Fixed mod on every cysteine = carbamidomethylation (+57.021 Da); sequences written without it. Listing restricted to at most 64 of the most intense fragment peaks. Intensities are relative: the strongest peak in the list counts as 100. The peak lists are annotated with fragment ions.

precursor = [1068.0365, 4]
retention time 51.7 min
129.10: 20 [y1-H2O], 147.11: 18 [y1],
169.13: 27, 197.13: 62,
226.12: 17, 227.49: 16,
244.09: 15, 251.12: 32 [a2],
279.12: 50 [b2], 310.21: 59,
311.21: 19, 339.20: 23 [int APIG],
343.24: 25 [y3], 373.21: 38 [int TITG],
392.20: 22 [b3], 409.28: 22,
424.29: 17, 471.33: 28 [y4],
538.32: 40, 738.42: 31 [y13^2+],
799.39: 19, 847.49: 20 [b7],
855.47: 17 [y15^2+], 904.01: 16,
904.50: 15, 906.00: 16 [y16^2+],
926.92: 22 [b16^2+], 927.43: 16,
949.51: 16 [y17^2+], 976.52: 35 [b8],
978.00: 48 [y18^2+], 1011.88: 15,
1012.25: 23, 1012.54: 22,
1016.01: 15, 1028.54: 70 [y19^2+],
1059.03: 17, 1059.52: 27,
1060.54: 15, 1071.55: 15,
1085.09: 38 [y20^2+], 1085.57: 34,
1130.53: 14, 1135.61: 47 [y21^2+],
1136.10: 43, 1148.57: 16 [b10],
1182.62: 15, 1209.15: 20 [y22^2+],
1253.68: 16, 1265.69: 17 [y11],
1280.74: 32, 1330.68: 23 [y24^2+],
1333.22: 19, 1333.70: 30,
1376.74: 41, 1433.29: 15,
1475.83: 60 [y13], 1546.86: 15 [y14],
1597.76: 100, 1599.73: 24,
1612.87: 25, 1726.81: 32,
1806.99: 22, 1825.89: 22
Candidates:
* MFILDKVEGDTCSLNEFTITGSTYAPIGEIHKDDKPVK (prob. 0.99)
Mods: only the fixed ones
Molecular formula: C189H298N46O62S2
Theoretical neutral mass: 4268.1021 Da
Precursor mass error: +3.5 ppm
Matched intensity: 44%
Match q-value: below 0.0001
Taxon: Bos taurus

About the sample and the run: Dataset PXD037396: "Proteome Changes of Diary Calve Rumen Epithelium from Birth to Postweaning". The material is from Bos taurus. Rumen epithelium ground in liquid nitrogen, lysed in urea buffer, reduced, alkylated, acetone precipitated, trypsin digested and C18 desalted. Label-free nanoLC-MS/MS on a C18 column with a Q Exactive HF, data-dependent top-40 HCD. Sample details: strain: Holstein; material: rumen epithelium. Proteins were subjected to digestion with trypsin. The instrument in this experiment was Q Exactive HF; ions were fragmented by HCD.